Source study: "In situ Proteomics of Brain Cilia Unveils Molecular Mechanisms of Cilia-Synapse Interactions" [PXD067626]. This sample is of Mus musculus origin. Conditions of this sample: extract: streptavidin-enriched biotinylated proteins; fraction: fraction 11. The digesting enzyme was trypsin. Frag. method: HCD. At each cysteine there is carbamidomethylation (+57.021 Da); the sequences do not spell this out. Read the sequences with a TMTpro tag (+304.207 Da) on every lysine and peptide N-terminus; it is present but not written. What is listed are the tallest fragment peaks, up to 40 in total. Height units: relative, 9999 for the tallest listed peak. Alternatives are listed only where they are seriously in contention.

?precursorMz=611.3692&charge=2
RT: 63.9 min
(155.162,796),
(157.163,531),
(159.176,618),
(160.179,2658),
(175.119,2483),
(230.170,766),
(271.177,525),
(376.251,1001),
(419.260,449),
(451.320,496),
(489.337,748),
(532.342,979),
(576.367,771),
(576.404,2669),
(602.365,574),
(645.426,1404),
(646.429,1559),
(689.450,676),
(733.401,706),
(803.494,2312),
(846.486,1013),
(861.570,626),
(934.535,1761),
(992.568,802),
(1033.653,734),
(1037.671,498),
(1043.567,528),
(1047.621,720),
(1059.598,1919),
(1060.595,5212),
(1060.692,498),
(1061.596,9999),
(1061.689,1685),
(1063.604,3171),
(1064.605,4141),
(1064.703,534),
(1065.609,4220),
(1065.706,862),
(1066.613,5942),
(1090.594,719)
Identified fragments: 175.12 = y1 | 733.40 = y6 | 846.49 = y7 | 376.25 = b1 | 489.34 = b2 | 576.37 = b3 | 689.45 = b4 | 803.49 = b5 | 934.54 = b6 | 1047.62 = b7 | 271.18 = y2-NH3 | 602.37 = prec-H2O++
Shortlist: {"ALSLNMIR": 0.99}
Elemental formula: C47[13C]7H97N13[15N]2O14S | Monoisotopic mass: 1220.7236 Da | Matched intensity: 19% | Bonds covered: 7 of 7 | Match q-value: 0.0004 | Protein: 3-hydroxyisobutyryl-CoA hydrolase, mitochondrial (Hibch, Q8QZS1) | Location: 58-65 | Taxon: Mus musculus | Precursor neutral mass: 1220.724 Da | Specificity: one end was not made by the enzyme